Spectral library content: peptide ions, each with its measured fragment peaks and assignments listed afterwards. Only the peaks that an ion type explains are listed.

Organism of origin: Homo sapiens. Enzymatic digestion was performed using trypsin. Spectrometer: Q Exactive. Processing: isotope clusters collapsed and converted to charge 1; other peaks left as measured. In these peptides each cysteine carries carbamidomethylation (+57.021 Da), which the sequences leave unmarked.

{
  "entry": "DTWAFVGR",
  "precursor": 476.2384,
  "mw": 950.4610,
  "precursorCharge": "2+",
  "mz": [120.081,158.093,159.091,175.119,189.087,199.071,215.115,217.082,219.113,230.129,232.140,258.124,314.184,331.207,359.688,385.150,403.159,405.194,474.199,478.276,549.314,735.394],
  "h": [21,6,100,14,28,3,3,11,4,7,11,7,2,14,20,12,2,2,2,63,88,41],
  "annotation": ["imm(F)","y1-NH3","imm(W)","y1","a2","b2-H2O","y2-NH3","b2","int(AF)","int(WA-CO)","y2","int(WA)","y3-NH3","y3","y6-NH3^2+","b3-H2O","b3","int(WAF)","b4","y4","y5","y6"]
}
Certainty: firm, 99%